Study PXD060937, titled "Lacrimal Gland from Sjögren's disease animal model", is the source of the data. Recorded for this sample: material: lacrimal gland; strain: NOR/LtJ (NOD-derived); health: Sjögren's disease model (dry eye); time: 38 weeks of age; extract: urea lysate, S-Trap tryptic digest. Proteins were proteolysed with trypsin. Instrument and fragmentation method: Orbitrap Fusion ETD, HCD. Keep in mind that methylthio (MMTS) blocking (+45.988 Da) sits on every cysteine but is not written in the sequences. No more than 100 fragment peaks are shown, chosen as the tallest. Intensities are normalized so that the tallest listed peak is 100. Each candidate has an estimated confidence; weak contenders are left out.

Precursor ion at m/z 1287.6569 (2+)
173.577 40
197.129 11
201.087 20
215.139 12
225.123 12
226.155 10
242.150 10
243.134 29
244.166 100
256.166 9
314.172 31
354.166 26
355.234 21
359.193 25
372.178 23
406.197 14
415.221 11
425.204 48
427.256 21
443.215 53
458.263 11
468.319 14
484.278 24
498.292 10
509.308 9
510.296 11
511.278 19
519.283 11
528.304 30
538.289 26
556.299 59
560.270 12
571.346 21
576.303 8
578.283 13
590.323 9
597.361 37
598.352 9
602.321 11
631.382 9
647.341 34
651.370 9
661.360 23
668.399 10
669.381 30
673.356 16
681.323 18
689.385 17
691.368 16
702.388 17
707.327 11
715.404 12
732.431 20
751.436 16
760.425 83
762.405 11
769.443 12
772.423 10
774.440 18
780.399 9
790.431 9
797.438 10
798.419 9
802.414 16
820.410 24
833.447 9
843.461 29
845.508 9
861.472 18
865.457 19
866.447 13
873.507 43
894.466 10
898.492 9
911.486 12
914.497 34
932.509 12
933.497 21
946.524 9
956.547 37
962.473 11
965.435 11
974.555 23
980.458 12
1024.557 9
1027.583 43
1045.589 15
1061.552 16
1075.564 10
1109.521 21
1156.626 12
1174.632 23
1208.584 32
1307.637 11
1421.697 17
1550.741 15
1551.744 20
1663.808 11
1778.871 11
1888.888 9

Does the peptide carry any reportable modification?
None to report.

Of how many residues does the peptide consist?
22 residues in total.

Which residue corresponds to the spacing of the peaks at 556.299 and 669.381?
The residue mass of leucine or isoleucine (L/I) is 113.084, which matches the gap of 113.082.

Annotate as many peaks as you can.
244.166 y2+ +PK
359.193 y3+ +D
458.263 y4+ +V
571.346 y5+ +L
702.388 y6+ +M
865.457 y7+ +Y
1109.521 y9+ +ED
1208.584 y10+ +V
1421.697 y12+ +NV
1550.741 y13+ +E
1663.808 y14+ +L
243.134 b2+ +EL
372.178 b3+ +E
443.215 b4+ +A
556.299 b5+ +L
669.381 b6+ +I
797.438 b7+ +Q
911.486 b8+ +N
1024.557 b9+ +L
226.155 y2-H2O+
962.473 y8-H2O+
1888.888 y16-NH3+
225.123 b2-H2O+
354.166 b3-H2O+
425.204 b4-H2O+
538.289 b5-H2O+
651.370 b6-H2O+
894.466 b8-NH3+
215.139 a2+
415.221 a4+
528.304 a5+
769.443 a7+
314.172 internal LEA
355.234 internal LIQ
427.256 internal LEAL
1551.744 y13+ isotope

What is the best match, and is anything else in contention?
ELEALIQNLENVVEDYMLVDPK
Confidence: 99%

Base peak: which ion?
Ion: y2+. m/z: 244.166. Corresponds to the last 2 residues (PK), charge 1+.